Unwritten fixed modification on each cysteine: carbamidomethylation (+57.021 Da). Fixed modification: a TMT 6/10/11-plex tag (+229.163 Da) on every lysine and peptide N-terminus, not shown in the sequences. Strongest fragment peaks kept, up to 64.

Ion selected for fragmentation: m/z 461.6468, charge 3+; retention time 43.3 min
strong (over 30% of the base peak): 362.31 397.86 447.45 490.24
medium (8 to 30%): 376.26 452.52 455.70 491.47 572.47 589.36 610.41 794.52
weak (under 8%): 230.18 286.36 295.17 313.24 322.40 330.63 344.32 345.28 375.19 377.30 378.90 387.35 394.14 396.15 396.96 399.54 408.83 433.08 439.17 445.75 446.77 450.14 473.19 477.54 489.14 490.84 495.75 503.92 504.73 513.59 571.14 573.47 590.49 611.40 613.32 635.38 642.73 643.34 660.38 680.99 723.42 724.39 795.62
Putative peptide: APVILAVNK, high
Modifications: only the fixed ones
Molecular formula: C59[13C]8H117N13[15N]2O15
Intensity explained: 78%
Neutral mass: 1381.919 Da
Order taken from the database: A1-I4
Fragment assignments:
m/z 376.26: y1
m/z 490.24: y2
m/z 589.36: y3
m/z 295.17: y3++
m/z 660.38: y4
m/z 330.63: y4++
m/z 387.35: y5++
m/z 610.41: b4
m/z 723.42: b5
m/z 362.31: b5++
m/z 794.52: b6
m/z 397.86: b6++
m/z 447.45: b7++
m/z 455.70: precursor-H2O+++
m/z 377.30: y1 isotope
m/z 590.49: y3 isotope
m/z 611.40: b4 isotope
m/z 724.39: b5 isotope
m/z 795.62: b6 isotope

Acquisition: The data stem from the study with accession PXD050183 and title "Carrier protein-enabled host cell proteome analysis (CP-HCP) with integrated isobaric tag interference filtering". Organism: Escherichia coli. Sample conditions: strain: DH5-alpha; material: cell lysate digest; medium: LB broth. Proteolytic enzyme: trypsin. Mass spectrometer: Orbitrap Fusion. Fragmentation method: CID. Fragment tolerance: 0.5 m/z.